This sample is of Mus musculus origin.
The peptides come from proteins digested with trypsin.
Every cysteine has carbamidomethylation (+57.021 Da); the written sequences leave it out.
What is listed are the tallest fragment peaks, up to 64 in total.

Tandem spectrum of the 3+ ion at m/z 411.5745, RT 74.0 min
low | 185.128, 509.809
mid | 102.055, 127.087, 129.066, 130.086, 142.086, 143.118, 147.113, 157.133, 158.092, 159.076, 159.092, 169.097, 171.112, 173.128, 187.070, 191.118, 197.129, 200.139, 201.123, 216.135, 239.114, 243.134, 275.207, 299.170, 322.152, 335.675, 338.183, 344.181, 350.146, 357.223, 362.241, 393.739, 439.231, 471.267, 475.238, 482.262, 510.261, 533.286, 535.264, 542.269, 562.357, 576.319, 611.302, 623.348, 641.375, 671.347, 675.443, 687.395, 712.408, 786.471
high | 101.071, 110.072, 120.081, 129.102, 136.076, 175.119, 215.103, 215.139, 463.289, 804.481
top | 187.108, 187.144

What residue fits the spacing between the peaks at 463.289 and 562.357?
A residue mass of 99.068, that of valine (V), matches the observed gap of 99.068.

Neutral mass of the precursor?
1231.702 Da = 3 × (m/z − 1.00728).

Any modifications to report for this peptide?
No.

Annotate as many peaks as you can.
147.113 is y1 | 275.207 is y2 | 362.241 is y3 | 463.289 is y4 | 562.357 is y5 | 675.443 is y6 | 804.481 is y7 | 509.809 is y9 2+ | 215.103 is b2 | 129.102 is y1-H2O | 130.086 is y1-NH3 | 786.471 is y7-H2O | 393.739 is y7-H2O 2+ | 187.108 is a2 | 344.181 is internal-TIE | 102.055 is E immonium

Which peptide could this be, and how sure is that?
DVTIELVTSKK
Conf.: 99%
Lower-ranked matches: -

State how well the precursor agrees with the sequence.
Calc. m/z 411.5747, error -0.6 ppm.